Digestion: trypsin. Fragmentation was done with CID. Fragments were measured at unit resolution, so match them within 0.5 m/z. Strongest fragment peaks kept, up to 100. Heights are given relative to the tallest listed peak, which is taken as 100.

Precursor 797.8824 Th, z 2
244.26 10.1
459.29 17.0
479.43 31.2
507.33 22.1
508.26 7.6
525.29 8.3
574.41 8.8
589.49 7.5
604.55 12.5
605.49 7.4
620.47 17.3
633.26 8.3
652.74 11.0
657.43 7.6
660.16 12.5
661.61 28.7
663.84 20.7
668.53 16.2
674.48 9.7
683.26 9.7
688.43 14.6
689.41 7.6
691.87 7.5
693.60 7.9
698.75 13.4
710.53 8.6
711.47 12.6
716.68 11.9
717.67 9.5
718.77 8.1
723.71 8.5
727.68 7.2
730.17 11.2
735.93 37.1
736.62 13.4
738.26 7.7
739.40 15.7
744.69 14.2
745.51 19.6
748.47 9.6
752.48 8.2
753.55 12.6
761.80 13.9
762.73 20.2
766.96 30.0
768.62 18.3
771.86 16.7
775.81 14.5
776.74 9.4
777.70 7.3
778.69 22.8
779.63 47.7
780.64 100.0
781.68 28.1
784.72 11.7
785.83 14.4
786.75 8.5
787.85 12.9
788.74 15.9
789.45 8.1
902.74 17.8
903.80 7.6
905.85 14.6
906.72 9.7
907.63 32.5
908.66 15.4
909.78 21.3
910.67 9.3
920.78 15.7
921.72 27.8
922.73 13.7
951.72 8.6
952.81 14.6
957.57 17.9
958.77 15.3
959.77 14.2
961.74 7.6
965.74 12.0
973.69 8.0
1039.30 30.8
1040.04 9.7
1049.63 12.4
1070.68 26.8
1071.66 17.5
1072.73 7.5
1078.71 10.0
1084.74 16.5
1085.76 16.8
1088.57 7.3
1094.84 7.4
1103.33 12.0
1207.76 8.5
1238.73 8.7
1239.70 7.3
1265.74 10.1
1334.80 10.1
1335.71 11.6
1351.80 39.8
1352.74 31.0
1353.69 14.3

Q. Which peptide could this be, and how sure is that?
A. C[+71.0371]VNHYGGYLC[+57.0215]LPK (90%)

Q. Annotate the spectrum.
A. y2 (244.26), y8 (907.63), y9 (1070.68), y10 (1207.76), y10^2+ (604.55), y11^2+ (661.61), b4 (525.29), b5 (688.43), b6 (745.51), b8 (965.74), b9 (1078.71), b10 (1238.73), b11 (1351.80), b4-H2O (507.33), b6-H2O (727.68), b11-NH3 (1334.80), b5 M+1 (689.41), y8 M+1 (908.66), y9 M+1 (1071.66), b10 M+1 (1239.70), b11 M+1 (1352.74)